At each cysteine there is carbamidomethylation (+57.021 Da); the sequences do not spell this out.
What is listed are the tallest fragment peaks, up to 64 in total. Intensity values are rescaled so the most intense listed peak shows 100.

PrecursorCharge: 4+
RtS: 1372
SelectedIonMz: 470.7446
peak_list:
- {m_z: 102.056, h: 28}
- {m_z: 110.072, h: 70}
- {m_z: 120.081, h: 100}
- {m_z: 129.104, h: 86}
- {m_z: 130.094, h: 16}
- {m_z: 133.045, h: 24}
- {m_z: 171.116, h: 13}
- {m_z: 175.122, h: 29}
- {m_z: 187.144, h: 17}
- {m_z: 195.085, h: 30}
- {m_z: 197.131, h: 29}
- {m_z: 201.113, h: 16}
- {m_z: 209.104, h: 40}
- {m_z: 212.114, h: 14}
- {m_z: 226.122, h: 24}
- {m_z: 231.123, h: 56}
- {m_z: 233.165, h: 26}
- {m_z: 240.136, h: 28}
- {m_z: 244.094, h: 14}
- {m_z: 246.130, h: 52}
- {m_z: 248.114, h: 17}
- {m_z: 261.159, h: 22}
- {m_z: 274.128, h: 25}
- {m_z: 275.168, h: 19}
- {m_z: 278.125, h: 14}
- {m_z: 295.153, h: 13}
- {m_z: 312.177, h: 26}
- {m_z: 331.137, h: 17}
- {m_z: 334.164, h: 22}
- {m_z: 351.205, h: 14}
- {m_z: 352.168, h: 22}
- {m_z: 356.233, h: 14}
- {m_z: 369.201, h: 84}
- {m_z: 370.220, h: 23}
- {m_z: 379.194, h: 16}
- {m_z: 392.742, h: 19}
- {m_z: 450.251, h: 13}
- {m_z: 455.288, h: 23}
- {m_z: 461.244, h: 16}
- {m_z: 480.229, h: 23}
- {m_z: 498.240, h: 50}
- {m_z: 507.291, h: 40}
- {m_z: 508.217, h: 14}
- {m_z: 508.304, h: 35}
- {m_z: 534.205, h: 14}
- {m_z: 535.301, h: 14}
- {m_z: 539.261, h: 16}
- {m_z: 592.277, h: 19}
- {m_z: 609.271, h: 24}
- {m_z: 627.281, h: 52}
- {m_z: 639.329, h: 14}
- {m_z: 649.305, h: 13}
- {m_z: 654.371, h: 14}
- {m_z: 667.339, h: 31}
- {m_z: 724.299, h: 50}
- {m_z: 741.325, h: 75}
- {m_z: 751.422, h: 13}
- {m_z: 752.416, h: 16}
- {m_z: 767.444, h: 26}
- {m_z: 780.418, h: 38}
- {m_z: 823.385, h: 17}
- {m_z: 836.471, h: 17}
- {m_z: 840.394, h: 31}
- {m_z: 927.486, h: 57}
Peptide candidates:
  FLKHAGLCIVNEEGHR 0.99
Modifications: only the fixed ones
Elemental formula: C82H130N26O23S
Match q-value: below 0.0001
Neutral mass: 1878.949 Da
Assignments: y2 312.177; y3 369.201; y4 498.240; y5 627.281; y6 741.325; y7 840.394; b2 261.159; b6 654.371; b8 927.486; y2-NH3 295.153; y3-NH3 352.168; y4-H2O 480.229; y5-H2O 609.271; y6-NH3 724.299; b4-H2O 508.304; a2 233.165; int HA 209.104; int NE 244.094; imm(E) 102.056; imm(H) 110.072; imm(F) 120.081

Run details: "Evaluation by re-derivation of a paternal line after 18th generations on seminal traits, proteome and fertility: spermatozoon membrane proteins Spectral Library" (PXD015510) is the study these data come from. The sample was taken from Oryctolagus cuniculus cuniculus. The sample: strain: paternal line R; material: spermatozoa. Protease used: trypsin. Instrument used: TripleTOF 5600.